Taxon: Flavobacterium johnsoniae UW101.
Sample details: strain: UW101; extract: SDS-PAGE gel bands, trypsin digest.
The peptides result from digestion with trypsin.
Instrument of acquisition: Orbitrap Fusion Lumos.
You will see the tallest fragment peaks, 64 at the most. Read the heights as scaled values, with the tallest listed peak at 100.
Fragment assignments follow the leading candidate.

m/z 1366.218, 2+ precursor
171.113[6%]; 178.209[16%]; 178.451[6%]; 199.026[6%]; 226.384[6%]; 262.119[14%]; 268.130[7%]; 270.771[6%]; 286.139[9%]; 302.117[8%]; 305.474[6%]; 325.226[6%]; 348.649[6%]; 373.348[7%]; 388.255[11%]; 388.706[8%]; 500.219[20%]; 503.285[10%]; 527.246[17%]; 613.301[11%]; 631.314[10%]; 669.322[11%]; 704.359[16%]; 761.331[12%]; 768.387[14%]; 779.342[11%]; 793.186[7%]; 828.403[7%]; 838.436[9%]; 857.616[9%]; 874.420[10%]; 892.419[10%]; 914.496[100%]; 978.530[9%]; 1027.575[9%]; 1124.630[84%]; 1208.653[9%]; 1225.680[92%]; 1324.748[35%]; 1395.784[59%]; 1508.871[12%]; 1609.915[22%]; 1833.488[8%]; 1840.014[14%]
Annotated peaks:
y4: 388.255
y5: 503.285
y7: 704.359
y9: 914.496
y10: 1027.575
y11: 1124.630
y12: 1225.680
y13: 1324.748
y14: 1395.784
y15: 1508.871
y16: 1609.915
y18: 1840.014
b2: 262.119
b7: 779.342
b8: 892.419
y12-NH3: 1208.653
b7-H2O: 761.331
b8-H2O: 874.420
int. AV: 171.113
int. PTS-H2O: 268.130
int. PTS: 286.139
int. PLSND: 527.246
int. PTSMTI: 631.314
Interpretation: FNPTSMTITETIAVTPLPLSNDAAVK
Est. probability: 99%
PTMs: none | Molecular formula: C121H199N29O40S | Calculated mass: 2730.4150 Da | Bond coverage: 14 of 25 | Protein: Hypothetical lipoprotein (Fjoh_3180, A5FF18) | Location: 152-177 | Species: Flavobacterium johnsoniae | Stretches of unproven order: F1-N2, P3-T7, T9-E10, P18-L19, S20-N21, A23-K26